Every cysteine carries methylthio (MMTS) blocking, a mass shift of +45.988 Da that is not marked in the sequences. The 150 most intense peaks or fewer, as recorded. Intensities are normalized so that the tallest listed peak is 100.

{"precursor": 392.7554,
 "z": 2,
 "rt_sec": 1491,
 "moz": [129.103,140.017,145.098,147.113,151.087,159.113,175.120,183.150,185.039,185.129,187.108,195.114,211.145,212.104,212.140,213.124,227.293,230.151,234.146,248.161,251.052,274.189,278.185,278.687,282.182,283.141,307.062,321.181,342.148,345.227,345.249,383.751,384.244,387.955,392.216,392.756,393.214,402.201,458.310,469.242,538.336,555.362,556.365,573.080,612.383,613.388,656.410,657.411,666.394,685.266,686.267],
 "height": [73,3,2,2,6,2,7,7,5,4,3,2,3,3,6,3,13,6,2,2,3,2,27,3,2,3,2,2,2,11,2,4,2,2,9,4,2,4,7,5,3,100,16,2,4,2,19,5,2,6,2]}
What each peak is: 175.120 -> y1; 458.310 -> y4; 555.362 -> y5; 278.185 -> y5^2+; 656.410 -> y6; 230.151 -> b2; 538.336 -> y5-NH3; 212.140 -> b2-H2O; 213.124 -> b2-NH3; 383.751 -> p-H2O^2+; 384.244 -> p-NH3^2+; 392.756 -> p^2+; 185.129 -> int. IA; 278.687 -> y5^2+ isotope; 556.365 -> y5 isotope; 657.411 -> y6 isotope
Best hit: KTPVIAR (95%)
Mods: none
Formula: C35H65N11O9
Theoretical neutral mass: 783.4967 Da
Error: -0.5 ppm
Matched intensity: 52%
Bonds covered: 4 of 6
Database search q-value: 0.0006
Observed mass: 783.496 Da
Residues the ladder does not order: V4-A6

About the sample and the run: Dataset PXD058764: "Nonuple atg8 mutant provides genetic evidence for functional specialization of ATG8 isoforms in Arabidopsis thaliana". Taxonomy: Arabidopsis thaliana. Sample conditions: strain: Col-0; material: seedlings, 7-day-old; extract: streptavidin pull-down of biotinylated proteins, on-bead trypsin digest. Peptides were generated by digestion with trypsin. Note that the data were acquired on Orbitrap Exploris 480 with HCD fragmentation.